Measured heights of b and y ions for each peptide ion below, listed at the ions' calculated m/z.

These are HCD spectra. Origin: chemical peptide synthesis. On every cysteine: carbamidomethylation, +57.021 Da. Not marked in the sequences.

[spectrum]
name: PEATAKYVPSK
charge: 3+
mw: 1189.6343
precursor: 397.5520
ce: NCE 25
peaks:
147.113|15 (y1)
215.637|1 (y4^2)
227.103|20 (b2)
234.145|12 (y2)
297.168|5 (y5^2)
298.140|19 (b3)
299.663|4 (b6^2)
331.198|100 (y3)
361.216|5 (y6^2)
381.195|18 (b7^2)
396.734|4 (y7^2)
399.187|12 (b4)
430.266|25 (y4)
430.729|18 (b8^2)
447.258|6 (y8^2)
470.225|16 (b5)
479.256|2 (b9^2)
482.777|31 (y9^2)
522.772|5 (b10^2)
547.298|44 (y10^2)
593.329|34 (y5)
598.320|13 (b6)
721.424|5 (y6)
761.383|5 (b7)
792.461|3 (y7)
860.451|6 (b8)
893.509|2 (y8)

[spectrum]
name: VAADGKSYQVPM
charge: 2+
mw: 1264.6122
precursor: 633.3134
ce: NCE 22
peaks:
171.113|4 (b2)
242.150|1 (b3)
247.111|100 (y2)
346.180|4 (y3)
460.727|3 (b9^2)
510.261|3 (b10^2)
558.788|2 (b11^2)
920.447|4 (b9)
1019.516|34 (b10)
1095.514|2 (y10)

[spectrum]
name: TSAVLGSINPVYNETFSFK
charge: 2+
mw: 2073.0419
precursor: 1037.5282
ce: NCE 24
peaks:
147.113|4 (y1)
189.087|2 (b2)
260.124|37 (b3)
294.181|7 (y2)
359.193|61 (b4)
381.213|21 (y3)
472.277|35 (b5)
528.282|10 (y4)
529.298|13 (b6)
616.330|17 (b7)
629.329|11 (y5)
673.325|2 (y11^2)
729.414|13 (b8)
758.372|7 (y6)
801.894|2 (y14^2)
843.457|19 (b9)
858.436|15 (y15^2)
872.415|21 (y7)
907.970|5 (y16^2)
943.488|2 (y17^2)
1035.478|23 (y8)
1039.578|3 (b11)
1134.547|5 (y9)
1202.642|2 (b12)
1231.599|100 (y10)
1345.642|88 (y11)
1445.727|1 (b14)
1458.726|20 (y12)
1545.758|19 (y13)
1546.775|18 (b15)
1602.780|55 (y14)
1715.864|20 (y15)

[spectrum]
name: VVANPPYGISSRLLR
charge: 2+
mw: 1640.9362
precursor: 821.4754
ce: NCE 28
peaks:
175.119|30 (y1)
199.144|17 (b2)
270.181|9 (b3)
288.203|2 (y2)
384.224|13 (b4)
401.287|4 (y3)
451.283|1 (y8^2)
481.277|3 (b5)
581.341|2 (y10^2)
629.867|100 (y11^2)
686.888|21 (y12^2)
722.407|37 (y13^2)
731.452|2 (y6)
741.393|2 (b7)
771.941|9 (y14^2)
901.558|2 (y8)
911.499|2 (b9)
1161.674|11 (y10)
1258.727|16 (y11)
1354.748|2 (b13)
1443.807|2 (y13)
1467.832|13 (b14)

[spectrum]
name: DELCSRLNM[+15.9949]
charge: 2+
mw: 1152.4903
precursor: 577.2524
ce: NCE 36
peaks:
166.053|25 (y1)
245.077|100 (b2)
280.096|10 (y2)
358.161|11 (b3)
393.180|2 (y3)
398.676|3 (y6^2)
455.218|4 (y7^2)
549.281|6 (y4)
636.313|32 (y5)
761.325|9 (b6)
796.344|43 (y6)
874.409|3 (b7)
909.428|15 (y7)
988.452|5 (b8)

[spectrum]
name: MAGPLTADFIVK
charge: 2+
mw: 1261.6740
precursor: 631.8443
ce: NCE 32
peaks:
147.113|19 (y1)
203.085|27 (b2)
246.181|17 (y2)
260.106|19 (b3)
357.159|2 (b4)
359.265|6 (y3)
502.295|46 (y9^2)
506.334|17 (y4)
530.805|8 (y10^2)
621.361|13 (y5)
692.398|46 (y6)
793.445|100 (y7)
904.423|4 (b9)
906.529|37 (y8)
1003.582|19 (y9)
1060.604|37 (y10)
1131.641|15 (y11)

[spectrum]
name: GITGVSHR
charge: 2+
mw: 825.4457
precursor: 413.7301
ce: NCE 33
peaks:
171.113|21 (b2)
175.119|35 (y1)
249.643|3 (y4^2)
272.160|4 (b3)
278.154|5 (y5^2)
312.178|7 (y2)
328.677|14 (y6^2)
329.182|6 (b4)
399.210|44 (y3)
498.278|17 (y4)
555.300|58 (y5)
656.347|100 (y6)

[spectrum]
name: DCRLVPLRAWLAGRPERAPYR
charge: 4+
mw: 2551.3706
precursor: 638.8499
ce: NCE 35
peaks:
175.119|100 (y1)
444.738|20 (y7^2)
505.782|20 (b8^2)
506.272|20 (y4)
555.644|20 (b14^3)
586.818|10 (y10^2)
631.009|20 (b16^3)
634.340|60 (b10^2)
637.027|30 (y16^3)
643.360|10 (y11^2)
644.318|10 (b5)
670.050|20 (y17^3)
707.745|20 (y18^3)
736.399|10 (y12^2)
771.918|20 (y13^2)
793.427|10 (b20^3)

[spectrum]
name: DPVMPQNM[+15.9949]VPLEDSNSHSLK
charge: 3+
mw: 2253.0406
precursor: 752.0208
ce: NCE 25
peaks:
213.087|6 (b2)
312.155|46 (b3)
347.229|2 (y3)
443.196|21 (b4)
508.736|1 (y9^2)
571.320|1 (y5)
613.804|25 (y11^2)
663.338|2 (y12^2)
668.307|2 (b6)
772.395|4 (y7)
782.350|6 (b7)
793.878|3 (y14^2)
857.907|2 (y15^2)
887.422|7 (y8)
906.433|100 (y16^2)
929.386|8 (b8)
971.953|25 (y17^2)
1016.464|7 (y9)
1021.488|2 (y18^2)
1028.454|8 (b9)
1129.548|3 (y10)
1226.601|38 (y11)
1325.670|1 (y12)

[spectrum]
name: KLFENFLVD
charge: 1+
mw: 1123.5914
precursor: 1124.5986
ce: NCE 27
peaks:
389.255|3 (b3)
518.297|12 (b4)
632.340|12 (b5)
779.409|37 (b6)
883.420|4 (y7)
892.493|78 (b7)
991.561|100 (b8)

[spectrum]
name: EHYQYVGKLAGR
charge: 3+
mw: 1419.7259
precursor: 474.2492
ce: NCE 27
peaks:
175.119|3 (y1)
208.634|3 (y4^2)
232.140|4 (y2)
267.109|26 (b2)
272.682|7 (y5^2)
301.193|16 (y6^2)
303.178|27 (y3)
350.727|7 (y7^2)
416.262|54 (y4)
430.172|7 (b3)
432.259|18 (y8^2)
496.288|18 (y9^2)
544.357|7 (y5)
558.231|12 (b4)
559.785|1 (b9^2)
577.819|100 (y10^2)
601.378|60 (y6)
646.349|3 (y11^2)
700.446|10 (y7)
721.294|17 (b5)
820.362|6 (b6)
863.510|13 (y8)
877.384|4 (b7)